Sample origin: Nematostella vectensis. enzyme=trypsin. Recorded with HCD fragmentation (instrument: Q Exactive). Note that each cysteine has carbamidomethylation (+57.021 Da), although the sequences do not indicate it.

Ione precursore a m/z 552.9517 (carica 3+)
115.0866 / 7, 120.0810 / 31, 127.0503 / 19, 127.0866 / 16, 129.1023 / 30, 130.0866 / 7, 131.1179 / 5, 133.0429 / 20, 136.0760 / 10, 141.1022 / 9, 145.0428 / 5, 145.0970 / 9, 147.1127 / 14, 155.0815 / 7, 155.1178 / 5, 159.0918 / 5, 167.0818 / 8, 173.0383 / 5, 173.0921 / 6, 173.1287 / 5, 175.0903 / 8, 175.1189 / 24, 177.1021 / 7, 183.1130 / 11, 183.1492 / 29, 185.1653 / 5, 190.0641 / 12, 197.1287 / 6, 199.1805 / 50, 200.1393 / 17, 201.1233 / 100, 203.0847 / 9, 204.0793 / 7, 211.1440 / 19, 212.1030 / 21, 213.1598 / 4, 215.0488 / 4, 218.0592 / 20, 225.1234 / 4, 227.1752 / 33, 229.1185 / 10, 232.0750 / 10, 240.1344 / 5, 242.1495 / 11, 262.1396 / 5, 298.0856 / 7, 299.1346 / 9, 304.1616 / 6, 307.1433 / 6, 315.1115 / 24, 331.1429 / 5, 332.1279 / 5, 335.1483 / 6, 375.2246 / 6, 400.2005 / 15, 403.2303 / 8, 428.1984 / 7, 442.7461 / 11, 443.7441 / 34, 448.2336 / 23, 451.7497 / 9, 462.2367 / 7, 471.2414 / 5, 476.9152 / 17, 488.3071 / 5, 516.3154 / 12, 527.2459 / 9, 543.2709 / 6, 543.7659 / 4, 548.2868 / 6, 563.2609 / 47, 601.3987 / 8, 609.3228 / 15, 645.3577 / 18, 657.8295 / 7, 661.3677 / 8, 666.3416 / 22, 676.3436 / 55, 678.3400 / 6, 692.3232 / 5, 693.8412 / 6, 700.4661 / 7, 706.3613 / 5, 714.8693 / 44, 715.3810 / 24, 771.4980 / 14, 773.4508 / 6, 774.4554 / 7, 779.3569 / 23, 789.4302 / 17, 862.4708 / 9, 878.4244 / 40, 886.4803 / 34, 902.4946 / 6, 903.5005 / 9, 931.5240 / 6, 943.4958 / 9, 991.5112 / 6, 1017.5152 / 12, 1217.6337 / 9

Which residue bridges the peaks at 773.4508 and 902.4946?
Observed 129.0438, residue mass 129.0426, matched to glutamate (E).

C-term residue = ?
Residue: arginine (R).

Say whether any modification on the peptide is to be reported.
None.

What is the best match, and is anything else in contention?
DLPNSLDEKELVER (99%)

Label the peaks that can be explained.
175.1189 y1+, 201.1233 a2+, 229.1185 b2+, 299.1346 int PNS, 304.1616 y2+, 403.2303 y3+, 442.7461 y7-H2O++, 451.7497 y7++, 471.2414 int ELVE, 476.9152 y12+++, 516.3154 y4+, 527.2459 b5+, 609.3228 y10++, 645.3577 y5+, 657.8295 y11-NH3++, 666.3416 y11++, 706.3613 y12-NH3++, 714.8693 y12++, 773.4508 y6+, 902.4946 y7+, 1017.5152 y8+, 1217.6337 y10+